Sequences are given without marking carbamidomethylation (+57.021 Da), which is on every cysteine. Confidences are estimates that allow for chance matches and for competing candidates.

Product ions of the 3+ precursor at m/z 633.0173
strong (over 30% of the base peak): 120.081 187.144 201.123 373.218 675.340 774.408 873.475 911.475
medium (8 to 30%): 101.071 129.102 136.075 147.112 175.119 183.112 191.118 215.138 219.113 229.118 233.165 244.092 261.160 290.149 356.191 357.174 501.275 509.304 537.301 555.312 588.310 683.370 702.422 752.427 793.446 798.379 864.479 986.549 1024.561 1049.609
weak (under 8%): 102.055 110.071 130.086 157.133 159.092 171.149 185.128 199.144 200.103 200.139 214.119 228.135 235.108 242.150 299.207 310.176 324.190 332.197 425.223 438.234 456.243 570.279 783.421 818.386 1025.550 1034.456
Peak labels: 175.119 = y1 | 373.218 = y3 | 501.275 = y4 | 588.310 = y5 | 675.340 = y6 | 774.408 = y7 | 873.475 = y8 | 986.549 = y9 | 229.118 = b2 | 456.243 = b5 | 555.312 = b6 | 783.421 = b8 | 911.475 = b9 | 1024.561 = b10 | 356.191 = y3-NH3 | 324.190 = b3-H2O | 438.234 = b5-H2O | 537.301 = b6-H2O | 102.055 = a1 | 201.123 = a2 | 171.149 = int(VV-CO) | 199.144 = int(VV) | 214.119 = int(GGV) | 228.135 = int(LGG) | 242.150 = int(QI) | 244.092 = int(DQ) | 357.174 = int(LDQ) | 101.071 = imm(Q)
Leading candidate: EVLGGVLDQIVVSSQPTR [0.99]
Modifications: none
Calculated monoisotopic mass: 1896.0316 Da
Error: -0.8 ppm
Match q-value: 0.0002
From protein: Collagen alpha-6(VI) chain (col6a4a, A0AB32TBZ3)
Location: 2180-2197
Species: Danio rerio
Stretches of unproven order: E1-V2, L3-G5, L7-D8, P16-T17

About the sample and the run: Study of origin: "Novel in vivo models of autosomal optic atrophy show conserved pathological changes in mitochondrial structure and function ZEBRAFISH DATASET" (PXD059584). Species of origin: Danio rerio. The sample: material: larval heads. Cleaved with trypsin. Instrument = Q Exactive. These are deconvoluted peaks, so an ion of higher charge, the precursor included, can appear at its 1+ m/z.